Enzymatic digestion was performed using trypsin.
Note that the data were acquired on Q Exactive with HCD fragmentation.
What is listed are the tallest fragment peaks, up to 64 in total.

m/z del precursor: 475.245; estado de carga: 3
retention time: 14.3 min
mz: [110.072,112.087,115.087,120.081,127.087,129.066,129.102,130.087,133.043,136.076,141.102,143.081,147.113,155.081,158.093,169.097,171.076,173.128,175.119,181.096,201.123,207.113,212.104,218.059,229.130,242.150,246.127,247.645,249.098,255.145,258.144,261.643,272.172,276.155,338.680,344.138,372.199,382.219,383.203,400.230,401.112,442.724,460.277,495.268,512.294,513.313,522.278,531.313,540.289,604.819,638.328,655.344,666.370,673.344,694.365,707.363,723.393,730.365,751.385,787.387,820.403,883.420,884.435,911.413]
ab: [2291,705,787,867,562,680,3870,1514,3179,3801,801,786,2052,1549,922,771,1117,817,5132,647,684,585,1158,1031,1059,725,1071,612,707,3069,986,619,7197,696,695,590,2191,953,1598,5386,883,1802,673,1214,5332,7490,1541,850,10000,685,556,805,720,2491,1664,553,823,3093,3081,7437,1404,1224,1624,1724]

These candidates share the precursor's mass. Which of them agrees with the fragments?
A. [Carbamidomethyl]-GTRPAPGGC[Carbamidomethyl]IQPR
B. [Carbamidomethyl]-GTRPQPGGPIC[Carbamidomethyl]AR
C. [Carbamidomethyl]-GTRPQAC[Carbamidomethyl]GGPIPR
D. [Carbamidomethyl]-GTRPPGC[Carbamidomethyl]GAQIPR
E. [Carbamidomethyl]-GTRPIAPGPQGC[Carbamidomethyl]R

A. Count of matched b and y ions: 16 for A, 8 for B, 5 for C, 7 for D and 4 for E.

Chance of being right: 90%
Labelled peaks: 112.087 (imm R-NH3); 127.087 (int(PG-CO)); 133.043 (imm C(cam)); 141.102 (int(PA-CO)); 155.081 (int(PG)); 158.093 (y1-NH3); 169.097 (int(PA)); 175.119 (y1); 212.104 (int(PGG)); 218.059 (int(GC[Carbamidomethyl])); 242.150 (int(IQ)); 255.145 (y2-NH3); 261.643 (b5-H2O^2+); 272.172 (y2); 338.680 (b7-H2O^2+); 372.199 (b3); 382.219 (y3-H2O); 383.203 (y3-NH3); 400.230 (y3); 442.724 (y8^2+); 512.294 (a5); 513.313 (y4); 522.278 (b5-H2O); 540.289 (b5); 604.819 (y11^2+); 655.344 (y12^2+); 666.370 (a7); 673.344 (y5); 694.365 (b7); 723.393 (a8); 730.365 (y6); 751.385 (b8); 787.387 (y7); 883.420 (a9); 884.435 (y8); 911.413 (b9)